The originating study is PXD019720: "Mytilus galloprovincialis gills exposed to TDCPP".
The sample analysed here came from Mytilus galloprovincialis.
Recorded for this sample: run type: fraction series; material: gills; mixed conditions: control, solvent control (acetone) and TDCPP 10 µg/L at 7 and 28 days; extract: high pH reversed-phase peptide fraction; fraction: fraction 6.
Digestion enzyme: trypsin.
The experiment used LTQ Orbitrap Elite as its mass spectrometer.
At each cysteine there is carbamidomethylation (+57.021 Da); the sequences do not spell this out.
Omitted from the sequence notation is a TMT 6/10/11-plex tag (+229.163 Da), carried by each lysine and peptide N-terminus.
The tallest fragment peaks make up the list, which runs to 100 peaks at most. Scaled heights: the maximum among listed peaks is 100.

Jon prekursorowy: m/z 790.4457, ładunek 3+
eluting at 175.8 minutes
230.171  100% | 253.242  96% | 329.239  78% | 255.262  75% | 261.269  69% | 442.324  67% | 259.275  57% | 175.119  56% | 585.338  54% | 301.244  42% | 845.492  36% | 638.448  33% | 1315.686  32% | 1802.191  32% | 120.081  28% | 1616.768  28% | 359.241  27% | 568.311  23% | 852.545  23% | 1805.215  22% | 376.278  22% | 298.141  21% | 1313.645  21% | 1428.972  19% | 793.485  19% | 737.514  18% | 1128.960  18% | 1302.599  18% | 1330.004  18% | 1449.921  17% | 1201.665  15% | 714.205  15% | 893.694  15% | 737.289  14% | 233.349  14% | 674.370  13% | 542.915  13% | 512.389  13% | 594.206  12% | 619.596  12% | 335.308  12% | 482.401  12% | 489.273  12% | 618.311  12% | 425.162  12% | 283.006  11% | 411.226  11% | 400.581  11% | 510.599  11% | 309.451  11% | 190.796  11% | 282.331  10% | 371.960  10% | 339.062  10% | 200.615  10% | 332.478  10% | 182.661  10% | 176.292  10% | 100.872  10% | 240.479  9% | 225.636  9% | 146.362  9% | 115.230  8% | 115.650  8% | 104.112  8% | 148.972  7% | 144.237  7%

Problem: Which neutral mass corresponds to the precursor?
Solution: Result 2368.315 Da; calc: (m/z − 1.00728) × 3.

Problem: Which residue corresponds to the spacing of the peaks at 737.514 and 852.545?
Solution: They sit 115.031 apart, and that matches aspartate (D) (residue mass 115.027).

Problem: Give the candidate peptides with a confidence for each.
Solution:
- VIPVVDRCENLFIPEALR (prob. 0.99)

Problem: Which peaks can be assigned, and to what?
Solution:
intact tag	230.171
b1	329.239
b2	442.324
y1	175.119
y5	585.338
a1	301.244
y7	845.492
b4	638.448
F immonium	120.081
y3	359.241
y5-NH3	568.311
b6	852.545
int PEA	298.141
b5	737.514
y10	1201.665
int PVVD	411.226

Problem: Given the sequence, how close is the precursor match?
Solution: Against the calculated m/z of 790.4453, the error is +0.5 ppm.

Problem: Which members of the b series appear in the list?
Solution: b1, b2, b4, b5 and b6.